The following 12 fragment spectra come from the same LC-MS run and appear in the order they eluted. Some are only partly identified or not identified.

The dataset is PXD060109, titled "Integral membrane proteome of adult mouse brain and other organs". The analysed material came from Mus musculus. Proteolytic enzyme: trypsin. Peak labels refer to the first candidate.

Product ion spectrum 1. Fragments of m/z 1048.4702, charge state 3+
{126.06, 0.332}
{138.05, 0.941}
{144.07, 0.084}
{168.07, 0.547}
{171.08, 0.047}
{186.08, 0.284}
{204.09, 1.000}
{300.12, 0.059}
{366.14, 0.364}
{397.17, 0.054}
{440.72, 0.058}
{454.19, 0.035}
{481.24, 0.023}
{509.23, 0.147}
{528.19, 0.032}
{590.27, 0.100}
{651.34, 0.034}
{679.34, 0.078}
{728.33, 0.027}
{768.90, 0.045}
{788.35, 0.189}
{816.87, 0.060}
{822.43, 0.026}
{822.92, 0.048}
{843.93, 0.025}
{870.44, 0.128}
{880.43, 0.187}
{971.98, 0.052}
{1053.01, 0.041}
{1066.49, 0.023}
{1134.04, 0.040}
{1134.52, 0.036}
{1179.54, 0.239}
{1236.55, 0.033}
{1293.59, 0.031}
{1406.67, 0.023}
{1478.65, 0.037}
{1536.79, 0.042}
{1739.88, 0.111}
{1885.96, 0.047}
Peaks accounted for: -
Assignment: no confident match

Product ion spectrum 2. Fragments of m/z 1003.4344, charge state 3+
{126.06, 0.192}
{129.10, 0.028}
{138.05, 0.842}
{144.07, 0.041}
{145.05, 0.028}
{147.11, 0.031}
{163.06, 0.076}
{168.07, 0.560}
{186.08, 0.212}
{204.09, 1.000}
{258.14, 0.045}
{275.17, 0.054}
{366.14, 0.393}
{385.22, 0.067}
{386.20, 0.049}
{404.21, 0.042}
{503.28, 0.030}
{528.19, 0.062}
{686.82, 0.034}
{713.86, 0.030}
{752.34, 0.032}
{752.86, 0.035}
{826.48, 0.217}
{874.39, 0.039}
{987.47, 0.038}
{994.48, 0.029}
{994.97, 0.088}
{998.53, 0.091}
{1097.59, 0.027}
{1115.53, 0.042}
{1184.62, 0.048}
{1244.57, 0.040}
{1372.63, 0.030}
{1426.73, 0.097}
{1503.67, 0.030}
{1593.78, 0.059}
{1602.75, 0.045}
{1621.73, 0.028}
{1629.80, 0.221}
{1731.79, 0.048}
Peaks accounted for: 826.48 = y(7)+, 998.53 = y(9)+, 1097.59 = y(10)+, 1184.62 = y(11)+, 138.05 = HexNAc fragment, 144.07 = HexNAc fragment, 168.07 = HexNAc-2H2O, 186.08 = HexNAc-H2O, 204.09 = HexNAc, 366.14 = HexHexNAc, 528.19 = Hex2HexNAc, 713.86 = Y0++, 1426.73 = Y0+, 1629.80 = Y1+
Assignment: N(+1581.56)QSVGDPNVDLIR
Probability correct: 90%
Calculated monoisotopic mass: 3007.2763 Da | Bonds covered: 4 of 12 | Source protein: Lysosome membrane protein 2 (Scarb2, O35114) | Residues the ladder does not order: N1-Q2, G5-D6, P7-R13

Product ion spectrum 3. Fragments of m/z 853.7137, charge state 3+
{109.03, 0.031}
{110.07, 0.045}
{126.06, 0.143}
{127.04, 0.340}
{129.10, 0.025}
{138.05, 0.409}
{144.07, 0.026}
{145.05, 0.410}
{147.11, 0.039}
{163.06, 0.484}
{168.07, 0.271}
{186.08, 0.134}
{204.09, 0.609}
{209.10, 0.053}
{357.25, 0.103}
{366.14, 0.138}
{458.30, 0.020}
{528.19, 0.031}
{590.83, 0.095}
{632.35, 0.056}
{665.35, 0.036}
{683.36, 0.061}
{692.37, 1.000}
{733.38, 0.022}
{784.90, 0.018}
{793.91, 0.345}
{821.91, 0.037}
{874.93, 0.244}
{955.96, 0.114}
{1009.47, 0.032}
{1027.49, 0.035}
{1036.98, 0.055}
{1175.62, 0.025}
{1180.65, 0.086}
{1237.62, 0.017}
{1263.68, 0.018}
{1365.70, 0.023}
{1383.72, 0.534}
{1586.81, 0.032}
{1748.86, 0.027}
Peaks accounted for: 147.11 = y(1)+, 357.25 = y(3)+, 458.30 = y(4)+, 209.10 = b(2)+, 129.10 = y(1)-H2O+, 138.05 = HexNAc fragment, 144.07 = HexNAc fragment, 168.07 = HexNAc-2H2O, 186.08 = HexNAc-H2O, 204.09 = HexNAc, 366.14 = HexHexNAc, 528.19 = Hex2HexNAc, 590.83 = Y0++, 692.37 = Y1++, 793.91 = Y2++, 874.93 = Y3++, 955.96 = Y4++, 1036.98 = Y5++, 1180.65 = Y0+, 1383.72 = Y1+, 1586.81 = Y2+, 1748.86 = Y3+, 110.07 = imm(H)
Assignment: HAN(+1378.48)WTLTPLK
Probability correct: 90%
Calculated monoisotopic mass: 2558.1157 Da | Bonds covered: 4 of 9 | Source protein: Serum paraoxonase/arylesterase 1 (Pon1, P52430) | Residues the ladder does not order: H1-A2, N3-L6, P8-L9

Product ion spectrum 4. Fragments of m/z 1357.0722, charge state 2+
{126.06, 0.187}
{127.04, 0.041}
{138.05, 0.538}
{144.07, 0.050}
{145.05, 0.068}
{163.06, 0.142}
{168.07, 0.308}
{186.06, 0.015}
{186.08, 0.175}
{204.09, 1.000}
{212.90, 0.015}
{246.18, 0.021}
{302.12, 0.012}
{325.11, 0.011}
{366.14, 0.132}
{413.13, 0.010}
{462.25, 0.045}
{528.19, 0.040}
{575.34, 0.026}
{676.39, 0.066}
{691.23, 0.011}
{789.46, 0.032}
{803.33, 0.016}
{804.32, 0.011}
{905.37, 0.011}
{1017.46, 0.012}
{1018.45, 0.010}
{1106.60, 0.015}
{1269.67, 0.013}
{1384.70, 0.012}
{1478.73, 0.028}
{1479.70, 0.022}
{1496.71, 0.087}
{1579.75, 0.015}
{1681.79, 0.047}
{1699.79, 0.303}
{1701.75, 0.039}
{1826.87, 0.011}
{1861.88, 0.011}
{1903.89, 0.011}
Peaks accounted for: 246.18 = y(2)+, 462.25 = y(4)+, 575.34 = y(5)+, 676.39 = y(6)+, 789.46 = y(7)+, 413.13 = b(4)-H2O+, 691.23 = b(6)-NH3+, 803.33 = b(7)-H2O+, 804.32 = b(7)-NH3+, 905.37 = b(8)-NH3+, 1017.46 = b(9)-H2O+, 1018.45 = b(9)-NH3+, 138.05 = HexNAc fragment, 144.07 = HexNAc fragment, 168.07 = HexNAc-2H2O, 186.08 = HexNAc-H2O, 204.09 = HexNAc, 366.14 = HexHexNAc, 528.19 = Hex2HexNAc, 1496.71 = Y0+, 1699.79 = Y1+
Assignment: EADDYN(+1216.42)LTISEVK
Probability correct: 90%
Calculated monoisotopic mass: 2712.1271 Da | Bonds covered: 5 of 12 | Source protein: Mucin-1 (Muc1, Q02496) | Residues the ladder does not order: E1-N6, S10-E11, V12-K13

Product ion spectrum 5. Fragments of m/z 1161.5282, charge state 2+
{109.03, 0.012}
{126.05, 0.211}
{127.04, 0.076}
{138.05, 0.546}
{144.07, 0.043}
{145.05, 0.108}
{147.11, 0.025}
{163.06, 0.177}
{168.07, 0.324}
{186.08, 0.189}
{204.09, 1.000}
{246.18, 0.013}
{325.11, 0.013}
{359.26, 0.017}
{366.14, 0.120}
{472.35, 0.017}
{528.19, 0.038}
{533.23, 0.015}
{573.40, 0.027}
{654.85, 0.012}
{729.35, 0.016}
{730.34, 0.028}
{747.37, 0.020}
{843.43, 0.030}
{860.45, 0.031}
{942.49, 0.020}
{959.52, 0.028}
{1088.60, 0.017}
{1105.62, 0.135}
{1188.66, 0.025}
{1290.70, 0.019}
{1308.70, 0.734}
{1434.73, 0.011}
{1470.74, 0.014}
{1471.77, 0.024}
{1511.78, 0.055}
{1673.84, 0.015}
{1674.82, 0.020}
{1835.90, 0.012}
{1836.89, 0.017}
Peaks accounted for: 147.11 = y(1)+, 246.18 = y(2)+, 359.26 = y(3)+, 472.35 = y(4)+, 573.40 = y(5)+, 533.23 = b(5)+, 747.37 = b(7)+, 860.45 = b(8)+, 959.52 = b(9)+, 729.35 = b(7)-H2O+, 730.34 = b(7)-NH3+, 843.43 = b(8)-NH3+, 942.49 = b(9)-NH3+, 138.05 = HexNAc fragment, 144.07 = HexNAc fragment, 168.07 = HexNAc-2H2O, 186.08 = HexNAc-H2O, 204.09 = HexNAc, 366.14 = HexHexNAc, 528.19 = Hex2HexNAc, 654.85 = Y1++, 1105.62 = Y0+, 1308.70 = Y1+, 1511.78 = Y2+, 1673.84 = Y3+, 1835.90 = Y4+
Assignment: AAEN(+1216.42)FTLLVK
Probability correct: 90%
Calculated monoisotopic mass: 2321.0408 Da | Bonds covered: 5 of 9 | Source protein: P2X purinoceptor 4 (P2rx4, Q9JJX6) | Residues the ladder does not order: A1-F5

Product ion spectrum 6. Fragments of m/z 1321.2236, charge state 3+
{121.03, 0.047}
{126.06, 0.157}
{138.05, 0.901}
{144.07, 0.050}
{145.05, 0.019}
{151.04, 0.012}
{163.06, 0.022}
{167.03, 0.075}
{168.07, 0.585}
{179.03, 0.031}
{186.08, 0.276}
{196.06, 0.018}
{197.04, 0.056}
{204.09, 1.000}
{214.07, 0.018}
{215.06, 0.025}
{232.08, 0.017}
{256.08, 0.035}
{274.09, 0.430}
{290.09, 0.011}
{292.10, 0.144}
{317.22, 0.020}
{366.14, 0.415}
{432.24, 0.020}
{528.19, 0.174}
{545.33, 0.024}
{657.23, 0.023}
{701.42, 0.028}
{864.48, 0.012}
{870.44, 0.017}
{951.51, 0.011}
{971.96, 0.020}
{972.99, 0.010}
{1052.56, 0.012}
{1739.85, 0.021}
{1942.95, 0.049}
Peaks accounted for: 317.22 = y(3)+, 432.24 = y(4)+, 545.33 = y(5)+, 701.42 = y(7)+, 864.48 = y(8)+, 951.51 = y(9)+, 1052.56 = y(10)+, 138.05 = HexNAc fragment, 144.07 = HexNAc fragment, 168.07 = HexNAc-2H2O, 186.08 = HexNAc-H2O, 204.09 = HexNAc, 274.09 = NeuAc-H2O, 292.10 = NeuAc, 366.14 = HexHexNAc, 528.19 = Hex2HexNAc, 657.23 = HexHexNAcNeuAc, 1739.85 = Y0+, 1942.95 = Y1+
Assignment: VISNNC(+57.02)TSYGVLDIGK plus an N-glycan near 2222 Da; its composition is open
Probability correct: 90%

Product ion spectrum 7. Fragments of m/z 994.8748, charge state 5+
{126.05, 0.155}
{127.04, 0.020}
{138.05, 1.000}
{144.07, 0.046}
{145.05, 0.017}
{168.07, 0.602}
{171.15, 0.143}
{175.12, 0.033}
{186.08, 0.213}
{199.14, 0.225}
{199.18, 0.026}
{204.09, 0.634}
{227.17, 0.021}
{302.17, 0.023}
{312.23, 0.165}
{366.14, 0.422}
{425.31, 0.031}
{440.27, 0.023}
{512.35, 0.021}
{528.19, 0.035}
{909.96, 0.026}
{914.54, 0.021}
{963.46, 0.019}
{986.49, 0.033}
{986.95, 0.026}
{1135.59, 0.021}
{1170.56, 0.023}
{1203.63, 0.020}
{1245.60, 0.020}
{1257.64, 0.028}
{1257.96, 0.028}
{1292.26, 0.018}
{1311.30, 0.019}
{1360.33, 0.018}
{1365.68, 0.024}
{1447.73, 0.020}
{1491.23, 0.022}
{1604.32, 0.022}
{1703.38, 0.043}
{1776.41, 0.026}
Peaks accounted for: 175.12 = y(1)+, 440.27 = y(3)+, 1257.64 = y(11)+, 199.14 = b(2)+, 312.23 = b(3)+, 425.31 = b(4)+, 512.35 = b(5)+, 171.15 = a(2)+, 138.05 = HexNAc fragment, 144.07 = HexNAc fragment, 168.07 = HexNAc-2H2O, 186.08 = HexNAc-H2O, 204.09 = HexNAc, 366.14 = HexHexNAc, 528.19 = Hex2HexNAc, 1135.59 = Y1+++, 1311.30 = Y4+++, 199.18 = LL-CO internal, 227.17 = LL internal
Assignment: VVLLSGVEPRPPTPQVQFTLNASSEDHKR with an N-glycan of about 1769 Da, composition not settled
Probability correct: 90%

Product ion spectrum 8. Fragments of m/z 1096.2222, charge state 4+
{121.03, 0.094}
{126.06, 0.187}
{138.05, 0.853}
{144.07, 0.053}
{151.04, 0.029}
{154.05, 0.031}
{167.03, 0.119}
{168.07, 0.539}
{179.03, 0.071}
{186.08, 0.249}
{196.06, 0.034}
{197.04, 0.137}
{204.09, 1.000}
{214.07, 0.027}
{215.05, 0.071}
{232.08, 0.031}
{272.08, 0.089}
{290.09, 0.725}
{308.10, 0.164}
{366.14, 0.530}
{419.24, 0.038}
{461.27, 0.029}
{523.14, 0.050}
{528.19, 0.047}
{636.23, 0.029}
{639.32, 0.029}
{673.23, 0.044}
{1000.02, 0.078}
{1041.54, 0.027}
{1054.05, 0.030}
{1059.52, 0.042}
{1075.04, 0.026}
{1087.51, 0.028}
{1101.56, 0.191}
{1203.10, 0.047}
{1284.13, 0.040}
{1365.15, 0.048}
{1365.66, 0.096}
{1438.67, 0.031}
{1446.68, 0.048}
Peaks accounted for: -
Assignment: not identified

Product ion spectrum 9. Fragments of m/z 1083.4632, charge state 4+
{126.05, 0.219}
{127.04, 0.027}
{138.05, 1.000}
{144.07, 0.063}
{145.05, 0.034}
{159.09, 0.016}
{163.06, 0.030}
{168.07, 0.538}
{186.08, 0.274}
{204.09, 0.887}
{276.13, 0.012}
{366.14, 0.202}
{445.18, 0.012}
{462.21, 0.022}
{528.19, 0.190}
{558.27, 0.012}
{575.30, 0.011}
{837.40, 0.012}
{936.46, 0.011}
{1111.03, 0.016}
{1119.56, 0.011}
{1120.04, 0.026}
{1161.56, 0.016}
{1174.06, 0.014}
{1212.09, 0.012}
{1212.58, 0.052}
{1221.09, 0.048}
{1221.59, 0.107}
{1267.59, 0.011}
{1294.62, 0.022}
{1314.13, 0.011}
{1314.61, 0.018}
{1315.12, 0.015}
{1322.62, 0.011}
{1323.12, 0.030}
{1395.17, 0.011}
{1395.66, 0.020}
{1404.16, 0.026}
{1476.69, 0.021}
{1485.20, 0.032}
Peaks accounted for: 276.13 = b(2)+, 462.21 = b(3)+, 575.30 = b(4)+, 837.40 = b(6)+, 936.46 = b(7)+, 445.18 = b(3)-NH3+, 558.27 = b(4)-NH3+, 1161.56 = b(9)-NH3+, 138.05 = HexNAc fragment, 144.07 = HexNAc fragment, 168.07 = HexNAc-2H2O, 186.08 = HexNAc-H2O, 204.09 = HexNAc, 366.14 = HexHexNAc, 528.19 = Hex2HexNAc, 1119.56 = Y0++, 1221.09 = Y1++, 1322.62 = Y2++, 1395.66 = Y2+Fuc++, 159.09 = imm(W), 1323.12 = Y2++ 13C
Assignment: QFWIFDVQNPDDVAKNSSK with an N-glycan of about 2093 Da, composition not settled
Probability correct: 90%

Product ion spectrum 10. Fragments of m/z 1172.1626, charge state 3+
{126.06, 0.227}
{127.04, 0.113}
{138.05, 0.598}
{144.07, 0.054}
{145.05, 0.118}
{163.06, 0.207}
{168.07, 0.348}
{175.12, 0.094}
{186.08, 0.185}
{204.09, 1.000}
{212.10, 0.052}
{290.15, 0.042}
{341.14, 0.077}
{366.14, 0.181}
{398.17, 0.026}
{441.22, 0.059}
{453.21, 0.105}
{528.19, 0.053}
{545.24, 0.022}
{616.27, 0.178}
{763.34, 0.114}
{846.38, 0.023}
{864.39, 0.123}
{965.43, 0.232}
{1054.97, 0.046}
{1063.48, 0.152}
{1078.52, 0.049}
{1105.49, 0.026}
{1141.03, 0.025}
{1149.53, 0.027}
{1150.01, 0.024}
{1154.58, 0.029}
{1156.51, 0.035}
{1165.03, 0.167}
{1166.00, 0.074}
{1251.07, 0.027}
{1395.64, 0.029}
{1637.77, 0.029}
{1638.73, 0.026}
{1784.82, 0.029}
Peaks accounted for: 175.12 = y(1)+, 290.15 = y(2)+, 453.21 = y(3)+, 616.27 = y(4)+, 763.34 = y(5)+, 965.43 = y(7)+, 1078.52 = y(8)+, 1063.48 = y(17)++, 864.39 = b(8)+, 1054.97 = y(17)-NH3++, 1105.49 = y(18)-NH3++, 846.38 = b(8)-H2O+, 138.05 = HexNAc fragment, 144.07 = HexNAc fragment, 168.07 = HexNAc-2H2O, 186.08 = HexNAc-H2O, 204.09 = HexNAc, 366.14 = HexHexNAc, 528.19 = Hex2HexNAc, 1149.53 = Y0++, 1251.07 = Y1++, 212.10 = PN internal, 341.14 = PNE internal, 398.17 = PNEG internal, 545.24 = PNEGF internal
Assignment: ATPNEGFFNQN(+1216.42)ITTFYYDR
Probability correct: 90%
Calculated monoisotopic mass: 3513.4618 Da | Bonds covered: 9 of 18 | Source protein: Hyaluronidase-2 (Hyal2, O35632) | Residues the ladder does not order: A1-T2, P3-F8, N9-N11

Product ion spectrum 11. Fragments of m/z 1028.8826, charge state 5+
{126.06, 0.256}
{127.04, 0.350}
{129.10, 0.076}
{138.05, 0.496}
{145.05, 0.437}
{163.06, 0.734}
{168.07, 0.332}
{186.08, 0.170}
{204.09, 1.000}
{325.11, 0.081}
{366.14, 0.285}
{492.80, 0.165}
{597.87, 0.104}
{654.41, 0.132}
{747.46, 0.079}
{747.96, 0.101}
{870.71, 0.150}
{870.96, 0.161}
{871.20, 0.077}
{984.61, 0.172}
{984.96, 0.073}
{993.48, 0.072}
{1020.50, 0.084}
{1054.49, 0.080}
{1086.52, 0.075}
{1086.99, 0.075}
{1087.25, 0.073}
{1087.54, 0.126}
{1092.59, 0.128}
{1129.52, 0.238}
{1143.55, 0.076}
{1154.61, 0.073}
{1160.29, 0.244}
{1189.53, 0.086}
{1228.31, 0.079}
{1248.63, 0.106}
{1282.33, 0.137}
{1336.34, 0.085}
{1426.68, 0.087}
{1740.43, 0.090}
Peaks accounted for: 1054.49 = y(9)+, 1426.68 = y(13)+, 984.96 = y(17)++, 984.61 = b(8)+, 492.80 = b(8)++, 597.87 = b(10)++, 654.41 = b(11)++, 747.46 = b(12)++, 129.10 = y(1)-H2O+, 138.05 = HexNAc fragment, 168.07 = HexNAc-2H2O, 186.08 = HexNAc-H2O, 204.09 = HexNAc, 366.14 = HexHexNAc, 1092.59 = Y0+++, 1160.29 = Y1+++, 747.96 = b(12)++ 13C
Assignment: NLKRPYIVPILWLN(+1864.63)ETGTIGDEKAEMFK
Probability correct: 90%
Calculated monoisotopic mass: 5139.3766 Da | Bonds covered: 6 of 27 | Source protein: Platelet glycoprotein 4 (Cd36, Q08857) | Residues the ladder does not order: N1-V8, P9-I10, L13-E15, T16-I19, G20-K28

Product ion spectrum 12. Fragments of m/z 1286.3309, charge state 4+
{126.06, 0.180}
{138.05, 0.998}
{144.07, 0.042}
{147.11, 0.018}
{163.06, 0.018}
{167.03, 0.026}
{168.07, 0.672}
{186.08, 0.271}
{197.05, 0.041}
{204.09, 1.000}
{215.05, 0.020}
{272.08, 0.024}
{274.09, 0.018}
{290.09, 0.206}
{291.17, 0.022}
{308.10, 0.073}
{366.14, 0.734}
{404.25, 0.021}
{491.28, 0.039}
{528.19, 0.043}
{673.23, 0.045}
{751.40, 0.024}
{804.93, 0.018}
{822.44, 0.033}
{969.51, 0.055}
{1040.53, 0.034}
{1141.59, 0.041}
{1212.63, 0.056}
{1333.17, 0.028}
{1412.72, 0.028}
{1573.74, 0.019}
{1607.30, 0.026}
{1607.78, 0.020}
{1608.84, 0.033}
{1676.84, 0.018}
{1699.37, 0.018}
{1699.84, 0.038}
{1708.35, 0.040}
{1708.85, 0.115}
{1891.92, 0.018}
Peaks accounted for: -
Assignment: unassigned